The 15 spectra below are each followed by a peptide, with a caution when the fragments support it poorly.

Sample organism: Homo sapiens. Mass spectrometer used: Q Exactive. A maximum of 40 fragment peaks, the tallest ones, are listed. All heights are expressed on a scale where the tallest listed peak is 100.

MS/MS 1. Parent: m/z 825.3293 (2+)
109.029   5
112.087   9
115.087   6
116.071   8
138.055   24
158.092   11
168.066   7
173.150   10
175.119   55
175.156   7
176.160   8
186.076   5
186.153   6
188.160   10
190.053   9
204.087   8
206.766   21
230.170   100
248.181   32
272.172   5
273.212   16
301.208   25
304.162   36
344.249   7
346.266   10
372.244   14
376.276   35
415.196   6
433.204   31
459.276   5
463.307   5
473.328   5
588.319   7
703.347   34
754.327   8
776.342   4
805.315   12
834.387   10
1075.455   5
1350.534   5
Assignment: (+229.16)-AASEDMTS(+79.97)DEER, probability 0.65 or (+229.16)-AASEDMT(+79.97)SDEER, probability 0.35
From protein: Protein capicua homolog (CIC, Q96RK0)
Annotated peaks for the first candidate: 175.119 -> y1 +R, 304.162 -> y2 +E, 433.204 -> y3 +E, 301.208 -> b1 +(+229.16)-A, 372.244 -> b2 +A, 459.276 -> b3 +S, 588.319 -> b4 +E, 703.347 -> b5 +D, 834.387 -> b6 +M, 158.092 -> y1-NH3, 415.196 -> y3-H2O, 273.212 -> a1, 344.249 -> a2, 776.342 -> precursor-H3PO4^2, 112.087 -> imm R-NH3, 230.170 -> whole tag

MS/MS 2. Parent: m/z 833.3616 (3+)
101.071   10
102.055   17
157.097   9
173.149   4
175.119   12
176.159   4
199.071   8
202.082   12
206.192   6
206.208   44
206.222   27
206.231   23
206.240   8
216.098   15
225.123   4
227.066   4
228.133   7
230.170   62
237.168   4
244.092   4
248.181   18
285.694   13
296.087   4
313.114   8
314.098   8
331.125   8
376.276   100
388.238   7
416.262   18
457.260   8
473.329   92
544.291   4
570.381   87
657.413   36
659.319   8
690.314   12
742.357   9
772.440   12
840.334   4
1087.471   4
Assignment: none found

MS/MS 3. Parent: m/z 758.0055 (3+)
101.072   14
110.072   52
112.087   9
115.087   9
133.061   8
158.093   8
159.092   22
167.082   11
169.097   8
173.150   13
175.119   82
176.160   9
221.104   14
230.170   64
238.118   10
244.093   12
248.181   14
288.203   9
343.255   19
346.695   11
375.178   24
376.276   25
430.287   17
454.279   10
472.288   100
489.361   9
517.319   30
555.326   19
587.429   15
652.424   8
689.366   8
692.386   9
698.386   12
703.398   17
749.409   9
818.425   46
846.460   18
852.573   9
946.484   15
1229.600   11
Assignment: unassigned

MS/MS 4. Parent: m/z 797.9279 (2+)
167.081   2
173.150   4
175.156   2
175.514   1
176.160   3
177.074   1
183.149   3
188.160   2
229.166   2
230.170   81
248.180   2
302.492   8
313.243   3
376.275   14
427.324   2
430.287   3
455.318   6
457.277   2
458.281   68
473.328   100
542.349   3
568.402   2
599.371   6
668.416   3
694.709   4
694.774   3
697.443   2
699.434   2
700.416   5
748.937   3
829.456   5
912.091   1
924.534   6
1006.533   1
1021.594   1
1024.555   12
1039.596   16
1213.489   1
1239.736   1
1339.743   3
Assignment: (+229.16)-LDLPASES(+79.97)PK(+229.16), probability 0.95
Error: -0.5 ppm | Share of listed intensity explained: 81% | Backbone bonds with an ion: 4 of 9
Annotated peaks: 376.275 -> y1 +K(+229.16), 473.328 -> y2 +P, 458.281 -> b2 +(+229.16)-LD, 668.416 -> b4 +LP, 455.318 -> y2-H2O, 542.349 -> y3-H3PO4, 829.456 -> y6-H3PO4, 1039.596 -> y8-H3PO4, 1024.555 -> b8-H3PO4, 430.287 -> a2, 748.937 -> precursor-H3PO4^2, 230.170 -> whole tag

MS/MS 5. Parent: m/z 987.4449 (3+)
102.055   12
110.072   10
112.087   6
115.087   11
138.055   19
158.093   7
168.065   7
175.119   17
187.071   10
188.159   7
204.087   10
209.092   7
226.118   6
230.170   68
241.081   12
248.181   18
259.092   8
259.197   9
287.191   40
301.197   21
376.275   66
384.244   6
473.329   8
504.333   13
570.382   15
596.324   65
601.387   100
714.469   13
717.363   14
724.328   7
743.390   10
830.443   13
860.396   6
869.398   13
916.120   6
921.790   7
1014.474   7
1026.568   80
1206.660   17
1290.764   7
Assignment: unknown

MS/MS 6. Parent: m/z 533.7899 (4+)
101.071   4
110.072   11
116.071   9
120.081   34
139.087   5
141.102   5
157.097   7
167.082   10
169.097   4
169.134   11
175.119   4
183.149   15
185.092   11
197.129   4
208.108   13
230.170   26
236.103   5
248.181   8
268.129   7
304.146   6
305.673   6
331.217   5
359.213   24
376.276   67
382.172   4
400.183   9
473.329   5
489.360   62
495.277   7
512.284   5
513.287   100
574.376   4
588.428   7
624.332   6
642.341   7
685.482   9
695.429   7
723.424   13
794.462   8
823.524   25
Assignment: (+229.16)-EPGPIAPSTNSS(+79.97)PVLK(+229.16), probability 0.60 or (+229.16)-EPGPIAPS(+79.97)TNSSPVLK(+229.16), probability 0.15 or (+229.16)-EPGPIAPSTNS(+79.97)SPVLK(+229.16), probability 0.15 or (+229.16)-EPGPIAPST(+79.97)NSSPVLK(+229.16), probability 0.05
From protein: Separin (ESPL1, Q14674)
Annotated peaks for the first candidate: 376.276 -> y1 +K(+229.16), 489.360 -> y2 +L, 588.428 -> y3 +V, 685.482 -> y4 +P, 359.213 -> b1 +(+229.16)-E, 513.287 -> b3 +PG, 723.424 -> b5 +PI, 794.462 -> b6 +A, 495.277 -> b3-H2O, 331.217 -> a1, 695.429 -> a5, 141.102 -> int AP-CO, 157.097 -> int PS-CO, 167.082 -> int PS-H2O, 169.097 -> int AP, 169.134 -> int PV-CO, 185.092 -> int PS, 197.129 -> int PV, 400.183 -> int PSTN, 230.170 -> whole tag

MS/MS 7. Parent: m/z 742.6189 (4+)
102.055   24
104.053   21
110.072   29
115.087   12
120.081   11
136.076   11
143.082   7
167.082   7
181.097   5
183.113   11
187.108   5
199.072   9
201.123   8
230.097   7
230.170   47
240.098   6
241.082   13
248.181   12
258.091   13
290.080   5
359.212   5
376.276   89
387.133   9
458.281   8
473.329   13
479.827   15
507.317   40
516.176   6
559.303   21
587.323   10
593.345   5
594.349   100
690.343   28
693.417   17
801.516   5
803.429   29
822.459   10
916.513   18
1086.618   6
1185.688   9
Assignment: none found

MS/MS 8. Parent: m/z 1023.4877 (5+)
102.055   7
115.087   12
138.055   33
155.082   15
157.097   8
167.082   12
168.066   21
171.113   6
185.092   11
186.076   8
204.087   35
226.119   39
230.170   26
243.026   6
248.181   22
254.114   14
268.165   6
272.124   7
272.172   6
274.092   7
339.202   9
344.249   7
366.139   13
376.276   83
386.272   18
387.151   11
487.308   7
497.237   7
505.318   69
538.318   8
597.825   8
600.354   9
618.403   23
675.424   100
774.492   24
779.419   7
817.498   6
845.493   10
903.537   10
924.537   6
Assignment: unassigned

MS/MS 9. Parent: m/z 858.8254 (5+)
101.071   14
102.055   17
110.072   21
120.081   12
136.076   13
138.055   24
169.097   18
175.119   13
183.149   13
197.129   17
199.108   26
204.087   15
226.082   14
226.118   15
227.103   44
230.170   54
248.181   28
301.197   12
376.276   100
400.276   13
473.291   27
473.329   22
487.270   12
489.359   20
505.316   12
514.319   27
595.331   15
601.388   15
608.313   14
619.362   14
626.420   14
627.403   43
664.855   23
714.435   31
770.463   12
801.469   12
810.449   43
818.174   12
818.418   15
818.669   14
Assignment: unidentified

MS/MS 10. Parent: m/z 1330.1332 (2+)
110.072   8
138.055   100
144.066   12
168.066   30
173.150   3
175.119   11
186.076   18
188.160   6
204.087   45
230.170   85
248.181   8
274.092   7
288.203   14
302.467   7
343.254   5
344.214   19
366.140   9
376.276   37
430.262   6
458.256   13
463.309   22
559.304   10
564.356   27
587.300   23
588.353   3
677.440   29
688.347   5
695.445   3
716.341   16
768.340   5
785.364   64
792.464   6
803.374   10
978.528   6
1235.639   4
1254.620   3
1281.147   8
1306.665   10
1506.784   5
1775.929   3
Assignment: no confident match

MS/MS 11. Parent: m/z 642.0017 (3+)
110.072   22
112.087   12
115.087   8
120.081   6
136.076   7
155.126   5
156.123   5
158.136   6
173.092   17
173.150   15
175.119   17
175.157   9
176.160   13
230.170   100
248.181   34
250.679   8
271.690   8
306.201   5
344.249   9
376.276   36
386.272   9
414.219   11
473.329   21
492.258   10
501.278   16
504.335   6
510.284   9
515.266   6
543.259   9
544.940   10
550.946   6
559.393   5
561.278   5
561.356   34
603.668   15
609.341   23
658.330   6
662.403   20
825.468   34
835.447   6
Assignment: (+229.16)-RRS(+79.97)FQDYTGQK(+229.16), probability 0.98
Error: +3.3 ppm | Share of listed intensity explained: 52% | Backbone bonds with an ion: 7 of 10 | From protein: Zinc finger CCHC domain-containing protein 17 (ZCCHC17, Q9NP64)
Annotated peaks: 376.276 -> y1 +K(+229.16), 504.335 -> y2 +Q, 561.356 -> y3 +G, 662.403 -> y4 +T, 825.468 -> y5 +Y, 386.272 -> b1 +(+229.16)-R, 271.690 -> b2^2 +R, 306.201 -> b3-H3PO4^2, 501.278 -> b6-H3PO4^2, 609.341 -> precursor-H3PO4^3, 112.087 -> imm R-NH3, 120.081 -> imm F, 136.076 -> imm Y, 230.170 -> whole tag

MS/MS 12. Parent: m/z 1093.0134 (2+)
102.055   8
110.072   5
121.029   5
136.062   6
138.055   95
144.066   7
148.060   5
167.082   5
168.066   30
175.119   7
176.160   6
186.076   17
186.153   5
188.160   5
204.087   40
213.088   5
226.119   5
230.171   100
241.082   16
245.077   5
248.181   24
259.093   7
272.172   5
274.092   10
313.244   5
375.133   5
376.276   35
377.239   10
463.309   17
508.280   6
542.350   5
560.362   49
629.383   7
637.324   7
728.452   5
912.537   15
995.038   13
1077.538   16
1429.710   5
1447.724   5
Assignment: (+229.16)-FMEQSRS(+79.97)PSVS(+79.97)PSK(+229.16), probability 0.85 or (+229.16)-FMEQS(+79.97)RSPSVS(+79.97)PSK(+229.16), probability 0.15
Error: +1.3 ppm | Share of listed intensity explained: 45% | Backbone bonds with an ion: 6 of 13 | From protein: Syndetin (VPS50, Q96JG6)
Annotated peaks for the first candidate: 376.276 -> y1 +K(+229.16), 463.309 -> y2 +S, 560.362 -> y3 +P, 377.239 -> b1 +(+229.16)-F, 508.280 -> b2 +M, 637.324 -> b3 +E, 542.350 -> y3-H2O, 629.383 -> y4-H3PO4, 728.452 -> y5-H3PO4, 912.537 -> y7-H3PO4, 1077.538 -> b7-H3PO4, 102.055 -> imm E, 230.171 -> whole tag

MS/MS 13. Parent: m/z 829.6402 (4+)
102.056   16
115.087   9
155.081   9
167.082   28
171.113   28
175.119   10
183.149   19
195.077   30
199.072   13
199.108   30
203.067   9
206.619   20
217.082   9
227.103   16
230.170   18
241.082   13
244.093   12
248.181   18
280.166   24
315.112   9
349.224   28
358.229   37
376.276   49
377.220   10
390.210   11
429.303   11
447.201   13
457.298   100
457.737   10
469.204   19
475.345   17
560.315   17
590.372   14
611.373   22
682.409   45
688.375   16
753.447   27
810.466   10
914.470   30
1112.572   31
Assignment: unassigned

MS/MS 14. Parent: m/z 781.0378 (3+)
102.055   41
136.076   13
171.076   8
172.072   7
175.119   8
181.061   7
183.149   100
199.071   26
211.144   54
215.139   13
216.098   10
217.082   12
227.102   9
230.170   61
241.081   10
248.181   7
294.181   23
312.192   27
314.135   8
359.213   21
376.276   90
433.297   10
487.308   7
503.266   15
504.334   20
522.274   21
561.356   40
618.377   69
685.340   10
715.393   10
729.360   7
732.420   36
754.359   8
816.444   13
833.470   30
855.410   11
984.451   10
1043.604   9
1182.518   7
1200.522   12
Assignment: (+229.16)-EYYS(+79.97)TESEPLTNGGQK(+229.16), probability 0.70 or (+229.16)-EYYST(+79.97)ESEPLTNGGQK(+229.16), probability 0.15 or (+229.16)-EYYSTES(+79.97)EPLTNGGQK(+229.16), probability 0.10
From protein: Bridge-like lipid transfer protein family member 3B (BLTP3B, A0JNW5)
Annotated peaks for the first candidate: 376.276 -> y1 +K(+229.16), 504.334 -> y2 +Q, 561.356 -> y3 +G, 618.377 -> y4 +G, 732.420 -> y5 +N, 833.470 -> y6 +T, 1043.604 -> y8 +PL, 359.213 -> b1 +(+229.16)-E, 522.274 -> b2 +Y, 685.340 -> b3 +Y, 487.308 -> y2-NH3, 715.393 -> y5-NH3, 816.444 -> y6-NH3, 754.359 -> b4-H3PO4, 855.410 -> b5-H3PO4, 984.451 -> b6-H3PO4, 1200.522 -> b8-H3PO4, 172.072 -> int NG, 183.149 -> int PL-CO, 199.071 -> int ES-H2O, 211.144 -> int PL, 215.139 -> int LT, 216.098 -> int TN, 217.082 -> int ES, 227.102 -> int EP, 294.181 -> int PLT-H2O, 312.192 -> int PLT, 314.135 -> int SEP, 102.055 -> imm E, 136.076 -> imm Y, 230.170 -> whole tag

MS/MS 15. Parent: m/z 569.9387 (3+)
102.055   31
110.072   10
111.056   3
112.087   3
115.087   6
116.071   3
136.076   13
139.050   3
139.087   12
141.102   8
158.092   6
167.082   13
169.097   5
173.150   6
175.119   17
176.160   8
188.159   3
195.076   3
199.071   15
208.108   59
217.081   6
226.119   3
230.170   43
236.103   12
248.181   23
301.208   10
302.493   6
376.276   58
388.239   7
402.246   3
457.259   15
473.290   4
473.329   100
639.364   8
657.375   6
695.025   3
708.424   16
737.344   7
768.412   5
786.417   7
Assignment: (+229.16)-ASS(+79.97)LSESS(+79.97)PPK(+229.16), probability 0.50 or (+229.16)-ASS(+79.97)LSES(+79.97)SPPK(+229.16), probability 0.20 or (+229.16)-ASSLS(+79.97)ESS(+79.97)PPK(+229.16), probability 0.15 or something else, probability 0.15
From protein: LIM domain and actin-binding protein 1 (LIMA1, Q9UHB6)
Annotated peaks for the first candidate: 376.276 -> y1 +K(+229.16), 473.329 -> y2 +P, 301.208 -> b1 +(+229.16)-A, 388.239 -> b2 +S, 457.259 -> b3-H3PO4, 657.375 -> b5-H3PO4, 737.344 -> b5-H2O, 786.417 -> b6-H3PO4, 102.055 -> imm E, 230.170 -> whole tag